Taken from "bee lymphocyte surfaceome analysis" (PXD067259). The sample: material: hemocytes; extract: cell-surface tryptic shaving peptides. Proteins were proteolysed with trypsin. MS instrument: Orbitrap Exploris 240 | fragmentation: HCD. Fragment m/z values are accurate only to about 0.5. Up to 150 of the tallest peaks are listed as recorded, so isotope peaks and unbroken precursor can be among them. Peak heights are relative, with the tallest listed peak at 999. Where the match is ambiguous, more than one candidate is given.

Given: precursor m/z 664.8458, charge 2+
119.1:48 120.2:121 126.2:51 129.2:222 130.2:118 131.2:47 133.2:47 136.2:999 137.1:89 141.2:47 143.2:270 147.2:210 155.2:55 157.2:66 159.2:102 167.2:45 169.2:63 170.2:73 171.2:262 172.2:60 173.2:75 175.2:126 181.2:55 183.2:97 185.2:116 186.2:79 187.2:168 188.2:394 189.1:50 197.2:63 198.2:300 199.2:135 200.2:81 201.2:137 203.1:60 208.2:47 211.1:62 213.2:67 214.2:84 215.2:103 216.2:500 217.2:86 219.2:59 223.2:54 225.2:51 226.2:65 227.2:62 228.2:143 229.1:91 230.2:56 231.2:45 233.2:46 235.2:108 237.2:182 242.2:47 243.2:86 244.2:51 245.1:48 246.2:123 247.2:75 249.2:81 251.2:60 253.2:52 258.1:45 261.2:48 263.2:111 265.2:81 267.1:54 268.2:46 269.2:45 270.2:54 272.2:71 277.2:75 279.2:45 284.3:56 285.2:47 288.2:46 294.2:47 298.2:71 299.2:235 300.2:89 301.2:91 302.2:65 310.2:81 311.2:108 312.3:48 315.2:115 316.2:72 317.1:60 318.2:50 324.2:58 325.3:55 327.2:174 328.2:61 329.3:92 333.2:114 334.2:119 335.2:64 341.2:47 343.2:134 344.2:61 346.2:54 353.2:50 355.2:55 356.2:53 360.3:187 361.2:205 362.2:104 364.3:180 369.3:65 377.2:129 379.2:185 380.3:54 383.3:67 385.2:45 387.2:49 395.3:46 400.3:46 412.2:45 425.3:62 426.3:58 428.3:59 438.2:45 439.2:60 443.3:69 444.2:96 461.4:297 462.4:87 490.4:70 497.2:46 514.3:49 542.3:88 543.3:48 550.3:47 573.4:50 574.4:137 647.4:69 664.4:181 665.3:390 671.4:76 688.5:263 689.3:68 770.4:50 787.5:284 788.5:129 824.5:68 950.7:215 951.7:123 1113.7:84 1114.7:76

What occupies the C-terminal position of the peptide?
It is lysine (K).

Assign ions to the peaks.
y1 +K (147.2) | y2 +V (246.2) | y3 +N (360.3) | y4 +T (461.4) | y5 +L (574.4) | y6 +N (688.5) | y7 +V (787.5) | y8 +Y (950.7) | y9 +Y (1113.7) | b2 +NT (216.2) | b3 +Y (379.2) | b4 +Y (542.3) | y1-H2O (129.2) | y2-H2O (228.2) | y6-NH3 (671.4) | b2-H2O (198.2) | b3-H2O (361.2) | a2 (188.2) | a4 (514.3) | imm Y (136.2) | b3 13C (380.3) | y4 13C (462.4) | y6 13C (689.3) | y7 13C (788.5) | y8 13C (951.7)

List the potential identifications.
1. NTYYVNLTNVK (99%)

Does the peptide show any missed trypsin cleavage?
It has none.

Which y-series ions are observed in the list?
y1, y2, y3, y4, y5, y6, y7, y8 and y9.